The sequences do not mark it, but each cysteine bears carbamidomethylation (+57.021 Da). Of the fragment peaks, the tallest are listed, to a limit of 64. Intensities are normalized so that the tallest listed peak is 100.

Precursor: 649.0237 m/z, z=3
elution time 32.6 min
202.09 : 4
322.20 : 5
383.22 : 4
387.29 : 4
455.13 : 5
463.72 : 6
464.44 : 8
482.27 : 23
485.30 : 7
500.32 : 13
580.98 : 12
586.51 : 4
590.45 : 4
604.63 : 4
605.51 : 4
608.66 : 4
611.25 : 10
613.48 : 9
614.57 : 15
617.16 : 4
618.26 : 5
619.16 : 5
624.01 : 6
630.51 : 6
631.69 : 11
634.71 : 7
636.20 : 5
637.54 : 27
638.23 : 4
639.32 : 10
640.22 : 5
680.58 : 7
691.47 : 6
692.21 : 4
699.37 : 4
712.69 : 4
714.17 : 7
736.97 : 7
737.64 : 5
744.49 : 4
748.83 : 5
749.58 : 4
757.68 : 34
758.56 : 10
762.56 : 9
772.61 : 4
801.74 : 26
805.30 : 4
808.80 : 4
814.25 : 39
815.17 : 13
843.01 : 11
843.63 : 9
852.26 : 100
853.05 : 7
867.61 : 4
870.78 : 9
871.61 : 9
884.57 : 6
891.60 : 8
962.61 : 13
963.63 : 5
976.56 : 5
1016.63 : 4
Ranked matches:
- NKTELINAVAEASELSKK (firm, 99%)
Molecular formula: C83H145N23O30
Monoisotopic mass: 1944.0528 Da
Precursor error: -1.8 ppm
Explained intensity: 36%
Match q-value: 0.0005
Protein match: DNA-binding protein HU 1 (hbs, P08821)
Protein positions: 2-19
Species: Bacillus subtilis
Precursor neutral mass: 1944.049 Da
Residues whose order the peaks leave open: N7-A8, E14-K18
Explained peaks:
202.09 : 4 <unknown>
322.20 : 5 <unknown>
383.22 : 4 <unknown>
387.29 : 4 <unknown>
455.13 : 5 <unknown>
463.72 : 6 <unknown>
464.44 : 8 <unknown>
482.27 : 23 <unknown>
485.30 : 7 <unknown>
500.32 : 13 <unknown>
580.98 : 12 <unknown>
586.51 : 4 <unknown>
590.45 : 4 <unknown>
604.63 : 4 <y(5)>
605.51 : 4 <unknown>
608.66 : 4 <unknown>
611.25 : 10 <y(17)+++>
613.48 : 9 <unknown>
614.57 : 15 <unknown>
617.16 : 4 <unknown>
618.26 : 5 <unknown>
619.16 : 5 <unknown>
624.01 : 6 <y(12)++>
630.51 : 6 <unknown>
631.69 : 11 <unknown>
634.71 : 7 <unknown>
636.20 : 5 <unknown>
637.54 : 27 <unknown>
638.23 : 4 <unknown>
639.32 : 10 <unknown>
640.22 : 5 <unknown>
680.58 : 7 <y(13)++>
691.47 : 6 <y(6)>
692.21 : 4 <unknown>
699.37 : 4 <b(6)>
712.69 : 4 <unknown>
714.17 : 7 <unknown>
736.97 : 7 <y(14)++>
737.64 : 5 <unknown>
744.49 : 4 <y(7)-H2O>
748.83 : 5 <unknown>
749.58 : 4 <unknown>
757.68 : 34 <unknown>
758.56 : 10 <unknown>
762.56 : 9 <y(7)>
772.61 : 4 <unknown>
801.74 : 26 <y(15)++>
805.30 : 4 <unknown>
808.80 : 4 <unknown>
814.25 : 39 <unknown>
815.17 : 13 <unknown>
843.01 : 11 <y(16)-H2O++>
843.63 : 9 <unknown>
852.26 : 100 <y(16)++>
853.05 : 7 <unknown>
867.61 : 4 <b(8)-NH3>
870.78 : 9 <unknown>
871.61 : 9 <unknown>
884.57 : 6 <b(8)>
891.60 : 8 <y(8)>
962.61 : 13 <y(9)>
963.63 : 5 <y(9) iso1>
976.56 : 5 <unknown>
1016.63 : 4 <unknown>

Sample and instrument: The sample originates from Bacillus subtilis subsp. subtilis str. 168. Experimental condition: strain: 168 trp+; material: cells (intracellular proteins); extract: Arg-C digest; method: LTQ Orbitrap Elite, CID. Fragmentation = CID. Low-resolution MS/MS; allow 0.5 m/z on fragment masses.